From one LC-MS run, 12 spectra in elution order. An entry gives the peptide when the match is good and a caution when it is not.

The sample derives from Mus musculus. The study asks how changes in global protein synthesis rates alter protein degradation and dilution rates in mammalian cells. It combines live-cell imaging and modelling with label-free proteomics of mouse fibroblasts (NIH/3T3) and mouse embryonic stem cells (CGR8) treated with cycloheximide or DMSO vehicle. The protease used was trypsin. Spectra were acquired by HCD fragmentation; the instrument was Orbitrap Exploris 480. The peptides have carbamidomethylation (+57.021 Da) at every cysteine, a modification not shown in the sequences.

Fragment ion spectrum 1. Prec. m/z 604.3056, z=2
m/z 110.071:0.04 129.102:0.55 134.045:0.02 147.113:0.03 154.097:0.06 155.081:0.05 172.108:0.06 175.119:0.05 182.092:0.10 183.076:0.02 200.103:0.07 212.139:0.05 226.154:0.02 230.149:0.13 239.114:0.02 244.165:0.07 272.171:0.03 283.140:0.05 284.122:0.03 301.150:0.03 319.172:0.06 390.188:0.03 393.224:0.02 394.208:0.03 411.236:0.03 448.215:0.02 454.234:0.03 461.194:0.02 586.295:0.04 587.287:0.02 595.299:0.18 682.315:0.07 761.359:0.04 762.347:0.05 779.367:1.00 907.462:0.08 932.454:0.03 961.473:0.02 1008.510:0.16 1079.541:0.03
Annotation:
mz,ion
172.108,a2
175.119,y1
182.092,b2-H2O
183.076,b2-NH3
200.103,b2
283.140,b3-H2O
284.122,b3-NH3
301.150,b3
454.234,y9²⁺
595.299,parent-H2O²⁺
907.462,y9
1008.510,y10
1079.541,y11
Candidate: QATAASSVM(+15.99)VAR
Assignment confidence: 0.20
Other contenders: KMQM(+15.99)TAEKPK [0.15]

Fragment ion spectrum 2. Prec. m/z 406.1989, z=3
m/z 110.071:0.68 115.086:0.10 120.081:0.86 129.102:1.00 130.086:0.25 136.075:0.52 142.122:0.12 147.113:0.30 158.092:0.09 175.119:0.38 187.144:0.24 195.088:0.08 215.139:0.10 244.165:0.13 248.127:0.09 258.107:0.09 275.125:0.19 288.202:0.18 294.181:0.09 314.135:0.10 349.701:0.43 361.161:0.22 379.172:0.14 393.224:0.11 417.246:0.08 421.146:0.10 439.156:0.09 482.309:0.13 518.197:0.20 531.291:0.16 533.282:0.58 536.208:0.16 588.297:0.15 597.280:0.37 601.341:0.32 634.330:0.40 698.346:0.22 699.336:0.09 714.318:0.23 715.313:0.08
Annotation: -
Candidate: unidentified

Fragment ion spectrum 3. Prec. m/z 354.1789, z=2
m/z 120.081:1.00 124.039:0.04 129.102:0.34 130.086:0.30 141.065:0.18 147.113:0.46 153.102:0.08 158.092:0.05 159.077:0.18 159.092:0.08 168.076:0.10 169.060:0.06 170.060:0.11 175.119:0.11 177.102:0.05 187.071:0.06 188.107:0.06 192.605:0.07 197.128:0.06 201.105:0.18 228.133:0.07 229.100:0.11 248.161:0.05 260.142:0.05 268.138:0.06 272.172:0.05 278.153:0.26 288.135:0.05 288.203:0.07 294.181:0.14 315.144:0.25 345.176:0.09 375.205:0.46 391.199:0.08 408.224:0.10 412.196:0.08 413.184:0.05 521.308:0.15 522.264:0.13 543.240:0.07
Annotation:
mz,ion
158.092,a3
168.076,b3-H2O
175.119,y1
272.172,y2
345.176,parent-H2O²⁺
522.264,y4
Candidate: GGAYSPR
Assignment confidence: 0.55
Other contenders: none found

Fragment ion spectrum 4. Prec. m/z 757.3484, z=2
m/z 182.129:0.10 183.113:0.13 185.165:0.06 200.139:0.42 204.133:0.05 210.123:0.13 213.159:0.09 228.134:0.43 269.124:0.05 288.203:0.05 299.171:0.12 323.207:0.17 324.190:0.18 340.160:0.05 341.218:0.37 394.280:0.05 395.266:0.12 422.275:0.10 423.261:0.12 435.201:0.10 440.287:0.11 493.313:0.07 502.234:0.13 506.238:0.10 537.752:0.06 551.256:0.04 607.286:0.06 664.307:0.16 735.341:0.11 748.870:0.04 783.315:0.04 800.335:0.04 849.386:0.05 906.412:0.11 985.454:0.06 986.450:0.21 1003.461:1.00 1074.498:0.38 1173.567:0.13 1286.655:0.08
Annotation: -
Candidate: no confident match
Part of the spectrum fits: QVLVAPGNAGTACAGK, 2+, precursor 757.39. Ions: y2 204.133, b2 228.134, b3 341.218, y4 435.201, b4 440.287, y5 506.238, y6 607.286, y7 664.307, y8 735.341, y9 849.386, y10 906.412, y11 1003.461, y12 1074.498, y13 1173.567, y14 1286.655

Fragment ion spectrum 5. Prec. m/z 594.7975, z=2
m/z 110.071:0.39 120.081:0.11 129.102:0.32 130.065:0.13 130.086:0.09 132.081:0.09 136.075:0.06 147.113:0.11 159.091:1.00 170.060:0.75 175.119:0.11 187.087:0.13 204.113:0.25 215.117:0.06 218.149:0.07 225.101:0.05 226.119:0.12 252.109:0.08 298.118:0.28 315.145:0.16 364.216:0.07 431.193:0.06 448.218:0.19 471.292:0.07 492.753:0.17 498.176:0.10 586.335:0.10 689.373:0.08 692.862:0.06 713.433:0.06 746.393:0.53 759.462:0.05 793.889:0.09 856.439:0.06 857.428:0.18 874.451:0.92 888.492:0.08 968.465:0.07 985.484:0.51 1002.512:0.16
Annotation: -
Candidate: unassigned

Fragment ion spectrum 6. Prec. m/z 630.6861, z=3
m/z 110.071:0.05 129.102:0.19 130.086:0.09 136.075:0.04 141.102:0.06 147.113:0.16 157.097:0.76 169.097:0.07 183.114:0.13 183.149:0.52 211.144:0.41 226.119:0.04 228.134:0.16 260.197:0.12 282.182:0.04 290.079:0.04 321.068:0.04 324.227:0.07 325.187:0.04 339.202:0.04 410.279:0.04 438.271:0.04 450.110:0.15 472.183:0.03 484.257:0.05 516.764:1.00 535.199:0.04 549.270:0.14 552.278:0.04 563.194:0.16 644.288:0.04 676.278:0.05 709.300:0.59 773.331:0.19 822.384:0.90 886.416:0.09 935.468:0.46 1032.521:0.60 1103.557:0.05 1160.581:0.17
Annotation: -
Candidate: no confident match

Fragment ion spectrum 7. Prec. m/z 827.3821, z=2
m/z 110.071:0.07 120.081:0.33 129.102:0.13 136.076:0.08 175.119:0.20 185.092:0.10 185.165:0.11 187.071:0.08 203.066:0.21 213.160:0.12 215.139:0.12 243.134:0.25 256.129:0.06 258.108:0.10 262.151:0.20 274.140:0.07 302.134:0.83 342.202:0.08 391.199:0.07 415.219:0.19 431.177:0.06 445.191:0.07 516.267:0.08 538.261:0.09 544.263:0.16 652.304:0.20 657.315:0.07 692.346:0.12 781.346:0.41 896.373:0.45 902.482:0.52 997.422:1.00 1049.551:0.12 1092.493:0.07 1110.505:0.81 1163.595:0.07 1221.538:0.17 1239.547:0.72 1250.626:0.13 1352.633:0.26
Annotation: -
Candidate: not identified
Part of the spectrum fits: EGAFSNFPISEETVK, 2+, precursor 827.90. Ions: b2 187.071, b3 258.108, y6 692.346, y8 902.482, y9 1049.551, y10 1163.595, y11 1250.626

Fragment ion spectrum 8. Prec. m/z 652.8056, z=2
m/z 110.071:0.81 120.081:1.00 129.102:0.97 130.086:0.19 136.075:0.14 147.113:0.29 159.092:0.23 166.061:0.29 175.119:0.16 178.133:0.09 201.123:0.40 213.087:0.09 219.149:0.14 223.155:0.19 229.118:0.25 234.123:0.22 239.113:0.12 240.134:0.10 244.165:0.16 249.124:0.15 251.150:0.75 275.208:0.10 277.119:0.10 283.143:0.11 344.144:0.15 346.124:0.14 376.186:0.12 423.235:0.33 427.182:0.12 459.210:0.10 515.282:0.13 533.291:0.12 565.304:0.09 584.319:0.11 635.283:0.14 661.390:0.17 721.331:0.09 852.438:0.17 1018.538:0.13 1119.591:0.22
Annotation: -
Candidate: none found

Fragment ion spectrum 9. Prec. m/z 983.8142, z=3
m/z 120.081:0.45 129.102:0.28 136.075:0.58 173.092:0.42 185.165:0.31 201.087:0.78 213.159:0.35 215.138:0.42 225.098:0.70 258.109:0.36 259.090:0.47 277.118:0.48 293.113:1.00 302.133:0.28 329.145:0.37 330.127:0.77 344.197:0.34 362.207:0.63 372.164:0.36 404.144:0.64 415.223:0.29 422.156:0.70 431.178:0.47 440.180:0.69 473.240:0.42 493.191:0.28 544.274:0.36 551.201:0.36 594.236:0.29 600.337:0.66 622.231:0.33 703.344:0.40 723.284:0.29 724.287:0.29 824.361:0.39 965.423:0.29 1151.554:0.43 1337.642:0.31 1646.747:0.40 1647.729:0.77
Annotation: -
Candidate: none found

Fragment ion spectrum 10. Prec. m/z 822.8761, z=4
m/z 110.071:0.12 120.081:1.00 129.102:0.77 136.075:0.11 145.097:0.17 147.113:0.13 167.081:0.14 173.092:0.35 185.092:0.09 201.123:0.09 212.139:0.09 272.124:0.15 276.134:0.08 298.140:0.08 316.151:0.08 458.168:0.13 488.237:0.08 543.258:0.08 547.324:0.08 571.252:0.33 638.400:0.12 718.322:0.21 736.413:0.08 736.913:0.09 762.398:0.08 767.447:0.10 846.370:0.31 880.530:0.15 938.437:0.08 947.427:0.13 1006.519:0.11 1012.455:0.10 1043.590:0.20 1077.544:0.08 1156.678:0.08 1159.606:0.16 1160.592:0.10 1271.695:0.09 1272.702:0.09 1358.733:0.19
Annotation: -
Candidate: no confident match

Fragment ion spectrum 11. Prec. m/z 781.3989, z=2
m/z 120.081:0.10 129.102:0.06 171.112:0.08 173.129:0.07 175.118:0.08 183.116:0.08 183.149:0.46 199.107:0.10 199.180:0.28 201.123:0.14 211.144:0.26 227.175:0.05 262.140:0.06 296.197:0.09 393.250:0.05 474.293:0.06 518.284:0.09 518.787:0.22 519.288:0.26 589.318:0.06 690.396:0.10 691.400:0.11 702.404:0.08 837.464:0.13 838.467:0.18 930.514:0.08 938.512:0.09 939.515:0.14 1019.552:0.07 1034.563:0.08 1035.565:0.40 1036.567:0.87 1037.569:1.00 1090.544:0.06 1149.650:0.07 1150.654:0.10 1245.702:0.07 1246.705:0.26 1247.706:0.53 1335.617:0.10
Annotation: -
Candidate: unassigned

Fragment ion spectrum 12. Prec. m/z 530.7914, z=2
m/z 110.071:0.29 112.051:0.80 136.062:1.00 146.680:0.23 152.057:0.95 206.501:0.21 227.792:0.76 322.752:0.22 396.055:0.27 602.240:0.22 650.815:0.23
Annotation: -
Candidate: unassigned